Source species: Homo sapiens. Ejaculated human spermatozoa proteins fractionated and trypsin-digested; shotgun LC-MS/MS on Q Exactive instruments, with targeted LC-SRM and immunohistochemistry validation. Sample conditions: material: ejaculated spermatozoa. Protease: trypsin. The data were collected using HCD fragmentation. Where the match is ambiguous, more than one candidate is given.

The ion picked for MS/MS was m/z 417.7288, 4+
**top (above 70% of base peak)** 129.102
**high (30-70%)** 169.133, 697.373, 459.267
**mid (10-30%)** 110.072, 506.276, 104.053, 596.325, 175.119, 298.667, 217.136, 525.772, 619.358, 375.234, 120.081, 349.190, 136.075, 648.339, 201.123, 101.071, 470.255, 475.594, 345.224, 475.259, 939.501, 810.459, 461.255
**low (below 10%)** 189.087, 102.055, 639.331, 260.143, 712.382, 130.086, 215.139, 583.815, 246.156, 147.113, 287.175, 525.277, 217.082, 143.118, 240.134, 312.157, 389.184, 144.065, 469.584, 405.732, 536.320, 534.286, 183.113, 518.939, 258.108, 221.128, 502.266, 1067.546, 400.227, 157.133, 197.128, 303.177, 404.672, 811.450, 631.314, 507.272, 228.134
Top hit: LMKEVQEITHNVAR, high, 99%
Modifications: none | Calculated monoisotopic mass: 1666.8825 Da | Error: +2.2 ppm | Matched intensity: 53% | From protein: Tektin-1 (TEKT1, Q969V4) | Location: 337-350 | Species: Homo sapiens | Observed mass: 1666.886 Da | Order taken from the database: none
Ion assignments: [(101.071, "immonium Q"), (102.055, "immonium E"), (104.053, "immonium M"), (110.072, "immonium H"), (175.119, "y1"), (197.128, "internal-IT-H2O"), (215.139, "internal-IT"), (217.136, "a2"), (228.134, "internal-VQ"), (246.156, "y2"), (258.108, "internal-QE"), (260.143, "internal-MK"), (298.667, "y5++"), (345.224, "y3"), (349.190, "y6++"), (389.184, "internal-MKE"), (405.732, "y7++"), (459.267, "y4"), (470.255, "y8++"), (475.259, "y12+++"), (475.594, "y12+++ iso1"), (502.266, "b4"), (518.939, "y13+++"), (525.277, "y9-H2O++"), (525.772, "y9-NH3++"), (534.286, "y9++"), (583.815, "y10++"), (596.325, "y5"), (639.331, "y11-H2O++"), (648.339, "y11++"), (697.373, "y6"), (712.382, "y12++"), (810.459, "y7"), (939.501, "y8")]